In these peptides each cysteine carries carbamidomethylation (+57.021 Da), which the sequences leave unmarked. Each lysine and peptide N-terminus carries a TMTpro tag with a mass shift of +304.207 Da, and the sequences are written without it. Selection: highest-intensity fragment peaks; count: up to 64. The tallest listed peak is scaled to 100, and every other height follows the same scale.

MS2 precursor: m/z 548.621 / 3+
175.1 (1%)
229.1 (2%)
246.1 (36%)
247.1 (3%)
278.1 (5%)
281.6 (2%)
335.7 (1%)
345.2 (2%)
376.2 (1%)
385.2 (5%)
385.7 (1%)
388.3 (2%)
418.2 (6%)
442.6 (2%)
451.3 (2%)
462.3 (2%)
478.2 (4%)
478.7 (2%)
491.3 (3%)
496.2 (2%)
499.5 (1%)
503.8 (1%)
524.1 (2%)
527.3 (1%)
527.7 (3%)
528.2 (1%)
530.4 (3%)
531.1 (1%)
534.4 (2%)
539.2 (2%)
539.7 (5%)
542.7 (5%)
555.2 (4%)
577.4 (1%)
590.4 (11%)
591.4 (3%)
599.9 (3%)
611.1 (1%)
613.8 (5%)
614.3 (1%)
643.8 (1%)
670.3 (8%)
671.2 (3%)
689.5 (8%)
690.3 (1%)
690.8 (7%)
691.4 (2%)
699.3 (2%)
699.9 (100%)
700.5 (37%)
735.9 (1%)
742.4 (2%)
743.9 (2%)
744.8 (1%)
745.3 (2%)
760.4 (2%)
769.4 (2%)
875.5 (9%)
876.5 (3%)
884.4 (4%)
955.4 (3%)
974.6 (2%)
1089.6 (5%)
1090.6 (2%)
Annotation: 229.1: y2-NH3 | 246.1: y2 | 418.2: y4 | 478.2: y9++ | 491.3: b1 | 527.7: y10++ | 555.2: y5 | 590.4: b2 | 591.4: b2 M+1 | 613.8: b8++ | 670.3: y6 | 671.2: y6 M+1 | 689.5: b3 | 690.3: b3 M+1 | 690.8: b10-H2O++ | 699.9: b10++ | 760.4: b4 | 769.4: y7 | 875.5: b5 | 876.5: b5 M+1 | 884.4: y8 | 955.4: y9 | 974.6: b6 | 1089.6: b7 | 1090.6: b7 M+1
Best candidate: WVVADVDHGDAR
Match confidence: firm
PTMs: only the fixed ones
Molecular formula: C66[13C]7H111N19[15N]2O22
Theoretical neutral mass: 1642.8388 Da
Bond coverage: 9 of 11
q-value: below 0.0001
Protein: Helicase-like (KY5_6034, A0A291QHH6)
Measured neutral mass: 1642.841 Da
Order taken from the database: G9-D10, A11-R12

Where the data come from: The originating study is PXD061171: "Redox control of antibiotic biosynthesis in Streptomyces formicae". Species of origin: Streptomyces formicae. Conditions of this sample: material: whole-cell biomass; medium: SFM agar; time: 5 days growth. Peptides were produced with trypsin as the protease. Run on Orbitrap Eclipse, fragmented with CID. MS2 resolution: low (0.5 m/z tolerance).